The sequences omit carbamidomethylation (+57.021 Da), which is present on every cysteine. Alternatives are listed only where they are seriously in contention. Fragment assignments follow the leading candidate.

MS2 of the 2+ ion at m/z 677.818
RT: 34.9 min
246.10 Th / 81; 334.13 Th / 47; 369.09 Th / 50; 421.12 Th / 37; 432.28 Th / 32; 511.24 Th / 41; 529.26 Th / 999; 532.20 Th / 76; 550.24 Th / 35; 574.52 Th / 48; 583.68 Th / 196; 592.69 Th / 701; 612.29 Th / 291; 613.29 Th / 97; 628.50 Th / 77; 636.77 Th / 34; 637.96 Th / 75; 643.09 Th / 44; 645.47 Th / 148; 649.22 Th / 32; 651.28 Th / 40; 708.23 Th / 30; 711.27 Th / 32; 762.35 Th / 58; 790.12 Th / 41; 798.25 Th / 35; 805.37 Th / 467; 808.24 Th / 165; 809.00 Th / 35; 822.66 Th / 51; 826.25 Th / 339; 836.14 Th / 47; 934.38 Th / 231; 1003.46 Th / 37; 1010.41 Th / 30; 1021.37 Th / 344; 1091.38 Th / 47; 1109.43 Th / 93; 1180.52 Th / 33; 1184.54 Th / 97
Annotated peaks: y2+ = 246.10, y4+ = 432.28, y5+ = 529.26, y7+ = 805.37, y8+ = 934.38, y9+ = 1021.37, y10+ = 1184.54, y10++ = 592.69, y11++ = 649.22, b3+ = 334.13, b4+ = 421.12, b5+ = 550.24, b7+ = 826.25, b9+ = 1010.41, b10+ = 1109.43, b11+ = 1180.52, y9-H2O+ = 1003.46, y10-H2O++ = 583.68, b5-H2O+ = 532.20, b7-H2O+ = 808.24, b10-H2O+ = 1091.38, a6+ = 651.28, a7+ = 798.25
Peptide matches:
1) GIYSEEM(+15.99)PSVAR, 99%
Mods: oxidation on M7; Chemical formula: C57H91N15O21S; Bond coverage: 10 of 11; Precursor neutral mass: 1353.621 Da; Residues whose order the peaks leave open: E6-M7

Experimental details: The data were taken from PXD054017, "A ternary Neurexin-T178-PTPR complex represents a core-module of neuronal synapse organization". Organisms in this study: Mus musculus and Rattus norvegicus. Conditions of this sample: material: brain membrane fraction; treatment: affinity purification with anti-NRX1A; method: Orbitrap Elite, CID top10. The protein sample was treated with trypsin for digestion. Ion dissociation was performed by CID. MS2 resolution: low (0.5 m/z tolerance).